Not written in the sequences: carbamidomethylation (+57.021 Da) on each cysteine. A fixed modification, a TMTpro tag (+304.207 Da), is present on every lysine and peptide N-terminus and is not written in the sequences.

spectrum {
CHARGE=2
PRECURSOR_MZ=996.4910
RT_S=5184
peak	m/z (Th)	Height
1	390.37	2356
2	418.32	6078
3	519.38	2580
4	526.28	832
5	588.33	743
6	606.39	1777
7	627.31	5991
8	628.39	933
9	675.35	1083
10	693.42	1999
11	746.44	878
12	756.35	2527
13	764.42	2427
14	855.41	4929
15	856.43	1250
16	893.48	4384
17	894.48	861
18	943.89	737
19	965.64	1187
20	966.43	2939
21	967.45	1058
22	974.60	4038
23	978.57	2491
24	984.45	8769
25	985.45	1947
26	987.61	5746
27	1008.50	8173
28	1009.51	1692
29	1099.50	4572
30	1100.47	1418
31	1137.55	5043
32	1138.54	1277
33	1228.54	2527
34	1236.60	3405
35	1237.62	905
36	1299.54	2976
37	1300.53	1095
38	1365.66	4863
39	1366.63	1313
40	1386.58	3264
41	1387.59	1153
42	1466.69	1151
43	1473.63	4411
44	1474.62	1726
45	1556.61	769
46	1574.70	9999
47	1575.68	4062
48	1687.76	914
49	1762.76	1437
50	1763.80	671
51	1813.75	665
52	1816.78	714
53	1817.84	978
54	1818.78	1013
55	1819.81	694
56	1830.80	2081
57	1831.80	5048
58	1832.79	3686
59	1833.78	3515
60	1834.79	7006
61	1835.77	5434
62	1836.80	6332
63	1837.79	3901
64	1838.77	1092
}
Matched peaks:
1574.70 → y14
984.45 → y8
1008.50 → b7
418.32 → b1
627.31 → y5
987.61 → precursor-H2O++
1137.55 → b8
855.41 → y7
1365.66 → b10
1099.50 → y9
1473.63 → y13
893.48 → b6
1575.68 → y14 13C
1236.60 → b9
1386.58 → y12
1299.54 → y11
966.43 → y8-H2O
519.38 → b2
756.35 → y6
1228.54 → y10
764.42 → b5
390.37 → a1
693.42 → b4
985.45 → y8 13C
606.39 → b3
1474.62 → y13 13C
1009.51 → b7 13C
1100.47 → y9 13C
1366.63 → b10 13C
1138.54 → b8 13C
856.43 → y7 13C
1387.59 → y12 13C
1466.69 → b11
1300.53 → y11 13C
675.35 → b4-H2O
1818.78 → b14 13C
1817.84 → b14
628.39 → y5 13C
1237.62 → b9 13C
746.44 → b5-H2O
894.48 → b6 13C
526.28 → y4
1556.61 → y14-H2O
588.33 → b3-H2O
What it could be:
* LTSSAEDEVETTYSR, probability 99%
PTMs: only the fixed ones | Formula: C77[13C]7H135N19[15N]2O34 | Calculated mass: 1990.9656 Da | Precursor error: +0.9 ppm | Matched intensity: 71% | Bonds covered: 12 of 14 | Protein match: Probable helicase with zinc finger domain (HELZ, P42694) | Position in protein: 1561-1575

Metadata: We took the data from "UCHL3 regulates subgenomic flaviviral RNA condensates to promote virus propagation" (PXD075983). Species: Homo sapiens. The sample: strain: HEK293; material: streptavidin pulldown of cell lysate; extract: biotinylated proteins (BASU proximity labelling, streptavidin enrichment); mixed conditions: ZIKV sfRNA-BoxB or control RNA motif, Zika virus or mock infection. Cleavage enzyme: trypsin. Tandem mass spectra were obtained on Q Exactive HF by means of CID fragmentation. Low-resolution MS/MS; allow 0.5 m/z on fragment masses.